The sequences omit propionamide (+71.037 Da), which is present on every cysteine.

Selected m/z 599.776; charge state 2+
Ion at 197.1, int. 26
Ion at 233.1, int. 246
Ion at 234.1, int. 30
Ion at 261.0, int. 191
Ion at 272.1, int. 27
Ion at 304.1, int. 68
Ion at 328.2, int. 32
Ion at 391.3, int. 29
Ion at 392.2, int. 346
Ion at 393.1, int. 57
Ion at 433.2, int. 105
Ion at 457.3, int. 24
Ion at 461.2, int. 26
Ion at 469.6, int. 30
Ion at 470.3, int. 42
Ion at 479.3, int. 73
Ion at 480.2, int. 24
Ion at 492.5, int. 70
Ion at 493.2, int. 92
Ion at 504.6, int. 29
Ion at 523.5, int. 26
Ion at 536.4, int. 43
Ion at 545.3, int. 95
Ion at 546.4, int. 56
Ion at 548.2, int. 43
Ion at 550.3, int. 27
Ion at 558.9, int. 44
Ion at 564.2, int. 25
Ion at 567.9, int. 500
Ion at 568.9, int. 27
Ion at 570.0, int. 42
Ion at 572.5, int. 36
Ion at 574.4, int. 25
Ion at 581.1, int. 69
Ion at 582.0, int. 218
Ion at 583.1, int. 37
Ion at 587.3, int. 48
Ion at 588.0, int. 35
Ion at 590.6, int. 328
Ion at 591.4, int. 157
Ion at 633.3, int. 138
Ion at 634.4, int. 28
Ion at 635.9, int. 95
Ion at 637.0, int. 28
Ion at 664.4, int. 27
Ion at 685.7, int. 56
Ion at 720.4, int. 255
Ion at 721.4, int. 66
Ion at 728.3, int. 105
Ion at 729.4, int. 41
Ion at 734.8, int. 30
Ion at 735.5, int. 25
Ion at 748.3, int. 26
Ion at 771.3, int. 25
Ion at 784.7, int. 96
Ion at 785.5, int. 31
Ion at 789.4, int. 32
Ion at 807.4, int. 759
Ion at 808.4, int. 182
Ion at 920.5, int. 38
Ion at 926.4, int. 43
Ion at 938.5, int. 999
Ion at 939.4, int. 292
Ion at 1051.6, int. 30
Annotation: 233.1 -> a2+; 261.0 -> b2+; 304.1 -> y2+; 392.2 -> b3+; 393.1 -> b3+ iso1; 433.2 -> y3+; 461.2 -> b4-H2O+; 479.3 -> b4+; 480.2 -> b4+ iso1; 548.2 -> b5-H2O+; 590.6 -> prec-H2O++; 633.3 -> y5+; 634.4 -> y5+ iso1; 720.4 -> y6+; 721.4 -> y6+ iso1; 748.3 -> b7-H2O+; 789.4 -> y7-H2O+; 807.4 -> y7+; 808.4 -> y7+ iso1; 920.5 -> y8-H2O+; 938.5 -> y8+; 939.4 -> y8+ iso1; 1051.6 -> y9+
Proposed peptide: M(ox)IMSSSLEER - confident, 99%
Formula: C47H83N13O19S2; Calculated mass: 1197.5370 Da; Intensity explained: 63%; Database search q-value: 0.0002; Order taken from the database: S6-L7, E9-R10

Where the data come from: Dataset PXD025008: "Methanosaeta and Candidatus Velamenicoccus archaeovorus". Recorded for this sample: run type: fraction series; organism: Methanosaeta and Candidatus Velamenicoccus archaeovorus (enrichment culture); material: cells; medium: methanogenic medium with limonene as carbon source; extract: 10 000 S pellet (10kS cells); fraction: gel slice 02. Digestion: trypsin. Peptides were fragmented with CID and the spectra were recorded on LTQ Orbitrap Velos. Fragments were measured at unit resolution, so match them within 0.5 m/z.